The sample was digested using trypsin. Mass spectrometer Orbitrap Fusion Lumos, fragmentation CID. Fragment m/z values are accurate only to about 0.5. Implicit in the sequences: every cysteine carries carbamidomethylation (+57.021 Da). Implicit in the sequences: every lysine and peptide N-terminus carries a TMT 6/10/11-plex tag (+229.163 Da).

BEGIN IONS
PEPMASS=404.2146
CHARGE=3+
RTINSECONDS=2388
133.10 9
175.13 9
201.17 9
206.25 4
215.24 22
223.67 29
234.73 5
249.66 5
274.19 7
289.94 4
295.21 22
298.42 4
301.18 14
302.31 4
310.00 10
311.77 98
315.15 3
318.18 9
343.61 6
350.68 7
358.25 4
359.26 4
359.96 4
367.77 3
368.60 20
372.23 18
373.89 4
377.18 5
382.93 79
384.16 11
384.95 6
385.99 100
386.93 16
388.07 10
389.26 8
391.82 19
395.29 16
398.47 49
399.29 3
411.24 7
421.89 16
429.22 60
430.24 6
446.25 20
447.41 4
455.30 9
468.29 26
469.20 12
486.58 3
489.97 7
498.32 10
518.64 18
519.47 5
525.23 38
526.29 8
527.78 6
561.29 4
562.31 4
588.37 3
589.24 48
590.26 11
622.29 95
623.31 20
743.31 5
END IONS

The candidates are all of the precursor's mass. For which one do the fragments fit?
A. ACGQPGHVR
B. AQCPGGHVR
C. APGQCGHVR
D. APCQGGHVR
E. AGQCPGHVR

Best fit: B

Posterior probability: 99%
Peaks accounted for: 175.13 = y1, 234.73 = y4^2, 274.19 = y2, 301.18 = b1, 311.77 = y6^2, 343.61 = b4^2, 372.23 = b5^2, 391.82 = y7^2 or b6-H2O^2, 398.47 = precursor-H2O^3, 429.22 = b2, 430.24 = b2 13C, 468.29 = y4, 518.64 = b8^2, 525.23 = y5, 526.29 = y5 13C, 561.29 = a3, 589.24 = b3, 590.26 = b3 13C, 622.29 = y6, 623.31 = y6 13C, 743.31 = b5